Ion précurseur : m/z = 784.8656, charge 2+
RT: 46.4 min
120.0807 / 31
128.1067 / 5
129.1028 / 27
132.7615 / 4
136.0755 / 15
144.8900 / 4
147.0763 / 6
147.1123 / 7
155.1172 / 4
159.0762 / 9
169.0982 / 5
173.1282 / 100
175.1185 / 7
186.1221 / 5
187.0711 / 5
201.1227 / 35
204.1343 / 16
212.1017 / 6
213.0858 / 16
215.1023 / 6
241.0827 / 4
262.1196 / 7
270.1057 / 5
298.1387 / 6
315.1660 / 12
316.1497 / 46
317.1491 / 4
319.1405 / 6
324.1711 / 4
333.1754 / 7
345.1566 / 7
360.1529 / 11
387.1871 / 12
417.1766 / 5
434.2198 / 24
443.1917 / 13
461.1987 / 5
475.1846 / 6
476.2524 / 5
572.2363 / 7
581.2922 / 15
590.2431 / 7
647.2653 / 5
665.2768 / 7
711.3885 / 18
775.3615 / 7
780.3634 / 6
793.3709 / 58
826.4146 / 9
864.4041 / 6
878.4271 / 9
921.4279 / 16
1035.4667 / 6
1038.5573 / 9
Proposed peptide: TVDAFNGAPDFTEGK (99%)
PTMs: none; Elemental formula: C69H101N17O25; Share of listed intensity explained: 75%; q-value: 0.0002; Measured neutral mass: 1567.717 Da; Peptide ends: one end was not made by the enzyme
Peak identities: 173.1282 (a2), 793.3709 (y7), 316.1497 (b3), 201.1227 (b2), 120.0807 (F immonium), 129.1028 (y1-H2O), 434.2198 (y4), 204.1343 (y2), 921.4279 (y9), 213.0858 (int PD), 581.2922 (y5), 315.1660 (y3-H2O), 387.1871 (b4), 360.1529 (int PDF), 159.0762 (int DA-CO), 590.2431 (int PDFTE), 333.1754 (y3), 262.1196 (int FN), 147.1123 (y1), 775.3615 (y7-H2O), 319.1405 (int FNG), 1035.4667 (y10), 215.1023 (int VD), 864.4041 (y8), 298.1387 (b3-H2O), 187.0711 (int DA), 461.1987 (int PDFT), 169.0982 (int AP), 186.1221 (y2-H2O), 647.2653 (int PDFTEG)

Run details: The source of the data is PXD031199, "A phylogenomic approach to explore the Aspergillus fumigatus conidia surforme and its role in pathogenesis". Sample conditions: material: conidial surface peptides (trypsin shaving); medium: potato dextrose agar. Digest: trypsin. Note that the instrument was Q Exactive HF.